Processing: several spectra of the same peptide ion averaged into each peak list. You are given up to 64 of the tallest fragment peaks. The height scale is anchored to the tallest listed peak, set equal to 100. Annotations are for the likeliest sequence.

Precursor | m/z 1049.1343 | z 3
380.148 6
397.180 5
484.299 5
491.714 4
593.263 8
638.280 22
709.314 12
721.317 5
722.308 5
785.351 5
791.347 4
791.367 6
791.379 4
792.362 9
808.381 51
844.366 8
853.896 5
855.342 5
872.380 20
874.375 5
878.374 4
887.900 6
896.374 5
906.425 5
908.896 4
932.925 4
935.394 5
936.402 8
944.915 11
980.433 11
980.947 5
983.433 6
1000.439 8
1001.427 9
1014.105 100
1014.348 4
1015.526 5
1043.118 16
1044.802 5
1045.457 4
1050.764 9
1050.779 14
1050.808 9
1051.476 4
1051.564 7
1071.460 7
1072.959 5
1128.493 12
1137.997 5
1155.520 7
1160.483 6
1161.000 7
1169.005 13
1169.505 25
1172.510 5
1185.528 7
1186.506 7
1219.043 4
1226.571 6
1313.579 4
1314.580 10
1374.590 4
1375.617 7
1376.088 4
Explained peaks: 638.280 [y5]; 785.351 [y6 +F]; 872.380 [y7 +S]; 1000.439 [y8 +Q]; 1071.460 [y9 +A]; 1128.493 [y10 +G]; 1185.528 [y11 +G]; 593.263 [y11(2+)]; 1313.579 [y13 +GA]; 721.317 [y14(2+) +Q]; 1169.505 [y22(2+)]; 1219.043 [y23(2+) +V]; 397.180 [b5]; 709.314 [b8 +PSQ]; 808.381 [b9 +V]; 1155.520 [b12 +PSY]; 1226.571 [b13 +A]; 855.342 [y7-NH3]; 983.433 [y8-NH3]; 491.714 [y8-H2O(2+)]; 1160.483 [y22-H2O(2+)]; 1161.000 [y22-NH3(2+)]; 380.148 [b5-NH3]; 791.367 [b9-NH3]; 1043.118 [p-H2O(3+)]; 1001.427 [y8 iso1]
Proposed peptides: {"GGPNAPSQVPSYAYN(deam)EAQGAGGAQSFYDGQR": "moderate, 80%", "GGPNAPSQVPSYAYNEAQ(deam)GAGGAQSFYDGQR": "very low, 10%"}
The fragments leave the site open.

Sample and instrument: The specimen is from Zea mays. The spectra were recorded with CID fragmentation.